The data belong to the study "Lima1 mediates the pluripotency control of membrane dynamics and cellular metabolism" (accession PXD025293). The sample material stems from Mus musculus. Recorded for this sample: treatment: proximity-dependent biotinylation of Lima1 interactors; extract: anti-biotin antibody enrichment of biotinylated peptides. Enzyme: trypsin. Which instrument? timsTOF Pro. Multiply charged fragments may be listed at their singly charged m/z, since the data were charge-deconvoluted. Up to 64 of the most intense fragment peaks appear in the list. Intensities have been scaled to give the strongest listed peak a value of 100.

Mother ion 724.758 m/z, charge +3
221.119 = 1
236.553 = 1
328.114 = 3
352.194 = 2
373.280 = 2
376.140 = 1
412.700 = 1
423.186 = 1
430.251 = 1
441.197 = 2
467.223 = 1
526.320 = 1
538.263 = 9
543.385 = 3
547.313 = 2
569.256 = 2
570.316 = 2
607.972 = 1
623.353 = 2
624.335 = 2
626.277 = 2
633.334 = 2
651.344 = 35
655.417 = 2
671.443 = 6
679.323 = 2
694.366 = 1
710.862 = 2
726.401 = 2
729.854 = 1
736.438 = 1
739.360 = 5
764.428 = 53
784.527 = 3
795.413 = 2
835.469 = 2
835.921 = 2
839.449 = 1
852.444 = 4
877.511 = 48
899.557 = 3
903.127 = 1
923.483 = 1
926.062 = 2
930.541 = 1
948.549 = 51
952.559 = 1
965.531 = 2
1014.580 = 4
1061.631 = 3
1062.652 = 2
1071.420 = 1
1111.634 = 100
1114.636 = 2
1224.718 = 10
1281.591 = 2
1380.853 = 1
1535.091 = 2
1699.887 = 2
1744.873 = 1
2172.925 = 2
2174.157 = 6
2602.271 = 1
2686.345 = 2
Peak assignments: y3+ +LLK 373.28 | y5+ +GI 543.39 | y6+ +Q 671.44 | y7+ +L 784.53 | y8+ +D 899.56 | y9+ +D 1014.58 | y10+ +P 1111.63 | y11+ +L 1224.72 | b3+ +THI 352.19 | b4+ +D 467.22 | b5+ +A 538.26 | b6+ +I 651.34 | b7+ +I 764.43 | b8+ +L 877.51 | b9+ +A 948.55 | b10+ +L 1061.63 | y10-H2O++ 547.31 | b6-H2O+ 633.33 | b8-H2O++ 430.25 | b9-H2O+ 930.54 | a6+ 623.35 | a7+ 736.44 | internal PDD 328.11 | internal LPDD 441.20 | internal PDDLQ 569.26 | internal PDDLQG 626.28
Candidates:
1. THIDAIILALPDDLQGILLK (confidence 99%)
Modified residues: none
Molecular formula: C100H170N24O29
Calculated monoisotopic mass: 2171.2566 Da
Intensity explained: 84%
Backbone bonds with an ion: 14 of 19
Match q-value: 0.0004
Source protein: Protein DENND6A (Dennd6a, Q8BH65)
Species: Mus musculus
Measured neutral mass: 2171.252 Da